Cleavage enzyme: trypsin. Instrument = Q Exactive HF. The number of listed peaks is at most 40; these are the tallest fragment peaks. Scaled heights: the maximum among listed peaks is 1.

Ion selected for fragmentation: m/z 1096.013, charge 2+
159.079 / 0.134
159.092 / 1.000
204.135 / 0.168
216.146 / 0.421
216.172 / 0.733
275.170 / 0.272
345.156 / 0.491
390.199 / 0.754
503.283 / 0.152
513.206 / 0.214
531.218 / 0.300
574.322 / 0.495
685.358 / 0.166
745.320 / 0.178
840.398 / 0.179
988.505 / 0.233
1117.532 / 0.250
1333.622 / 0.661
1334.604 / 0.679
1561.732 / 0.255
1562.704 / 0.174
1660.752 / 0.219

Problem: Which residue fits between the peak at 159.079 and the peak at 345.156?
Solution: The match is tryptophan (W): gap 186.077, residue mass 186.079.

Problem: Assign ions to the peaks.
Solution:
y2	204.135
y3	275.170
y4	390.199
y5	503.283
y6	574.322
y10	988.505
y11	1117.532
y13	1333.622
y15	1561.732
b2	159.079
b3	345.156
b5	531.218
b7	745.320
y7-NH3	685.358
b5-H2O	513.206
b8-H2O	840.398
imm(W)	159.092

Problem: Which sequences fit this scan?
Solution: TGWADVDLSEEGTQQAIDAGK, firm